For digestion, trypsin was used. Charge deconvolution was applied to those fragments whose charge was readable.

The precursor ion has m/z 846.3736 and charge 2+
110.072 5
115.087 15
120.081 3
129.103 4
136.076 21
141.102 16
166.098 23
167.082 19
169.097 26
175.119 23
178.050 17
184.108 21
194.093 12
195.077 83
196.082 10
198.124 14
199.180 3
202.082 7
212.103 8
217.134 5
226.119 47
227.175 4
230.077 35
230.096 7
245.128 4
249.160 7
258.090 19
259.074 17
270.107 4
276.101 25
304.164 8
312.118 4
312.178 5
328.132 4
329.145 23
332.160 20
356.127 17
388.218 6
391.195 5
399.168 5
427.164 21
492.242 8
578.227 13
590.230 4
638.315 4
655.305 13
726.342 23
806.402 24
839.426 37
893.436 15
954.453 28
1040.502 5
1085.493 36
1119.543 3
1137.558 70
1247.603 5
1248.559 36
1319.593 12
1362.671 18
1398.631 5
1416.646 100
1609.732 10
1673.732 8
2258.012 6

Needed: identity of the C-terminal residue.
Arginine (R).

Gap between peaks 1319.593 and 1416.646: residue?
The match is proline (P): gap 97.053, residue mass 97.053.

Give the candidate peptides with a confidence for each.
QM(ox)PAYMDIAYTSER
Probability correct: 99%
Alternatives: none in contention

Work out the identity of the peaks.
- 136.076: Y immonium
- 141.102: int(PA-CO)
- 169.097: int(PA)
- 175.119: y1
- 212.103: b2-CH4SO
- 258.090: b2-H2O
- 259.074: b2-NH3
- 276.101: b2
- 304.164: y2
- 332.160: int(PAY)
- 356.127: b3-NH3
- 391.195: y3
- 427.164: b4-NH3
- 492.242: y4
- 578.227: int(PAYMD)
- 590.230: b5-NH3
- 655.305: y5
- 726.342: y6
- 839.426: y7
- 954.453: y8
- 1085.493: y9
- 1248.559: y10
- 1319.593: y11
- 1398.631: y12-H2O
- 1416.646: y12

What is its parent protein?
NPC intracellular cholesterol transporter 1 isoform X1 (LOC118272229, A0A9R0DMH8, Spodoptera frugiperda), residues 627 to 640; number of other genes with the same peptide: 1.